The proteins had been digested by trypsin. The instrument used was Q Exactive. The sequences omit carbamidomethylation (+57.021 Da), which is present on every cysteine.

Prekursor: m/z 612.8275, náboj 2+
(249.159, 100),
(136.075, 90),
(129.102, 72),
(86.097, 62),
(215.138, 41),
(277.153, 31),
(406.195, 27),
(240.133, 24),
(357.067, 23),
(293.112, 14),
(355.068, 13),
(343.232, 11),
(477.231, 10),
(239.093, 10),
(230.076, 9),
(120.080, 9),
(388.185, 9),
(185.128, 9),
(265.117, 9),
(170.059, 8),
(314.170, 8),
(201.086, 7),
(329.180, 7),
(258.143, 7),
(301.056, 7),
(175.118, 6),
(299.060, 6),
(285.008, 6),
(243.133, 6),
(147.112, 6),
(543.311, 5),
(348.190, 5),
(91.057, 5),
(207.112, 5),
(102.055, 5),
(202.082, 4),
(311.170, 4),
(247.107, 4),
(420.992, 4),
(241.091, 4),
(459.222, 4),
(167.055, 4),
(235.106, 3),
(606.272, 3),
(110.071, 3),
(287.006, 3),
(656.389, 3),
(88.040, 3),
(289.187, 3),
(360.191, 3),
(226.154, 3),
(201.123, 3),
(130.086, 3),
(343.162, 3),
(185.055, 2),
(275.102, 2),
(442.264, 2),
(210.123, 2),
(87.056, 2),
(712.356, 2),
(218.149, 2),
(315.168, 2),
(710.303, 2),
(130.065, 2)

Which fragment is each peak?
a2 (249.159), imm. Y (136.075), imm. L/I (86.097), y2 (215.138), b2 (277.153), b3 (406.195), int. EK-H2O (240.133), int. EY (293.112), y3 (343.232), int. EYIA (477.231), b3-H2O (388.185), int. IA (185.128), int. EY-CO (265.117), int. IAE (314.170), int. AE (201.086), int. AEK (329.180), int. EK (258.143), int. IE (243.133), y5 (543.311), int. YIA (348.190), imm. E (102.055), int. AEK-H2O (311.170), y6 (656.389), int. KP (226.154), int. EY-H2O (275.102), int. IAEK (442.264)

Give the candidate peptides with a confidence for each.
1. YIEYIAEKPV 0.99

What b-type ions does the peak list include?
b2 and b3.

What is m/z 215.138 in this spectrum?
It is y2 at m/z 215.138: the last 2 residues (PV), charge 1+.

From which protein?
Uncharacterized protein (NITMOv2_0320, A0A0K2G727), residues 56 to 65.

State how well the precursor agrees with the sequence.
The calculated m/z comes out at 612.8292, for an error of -2.7 ppm.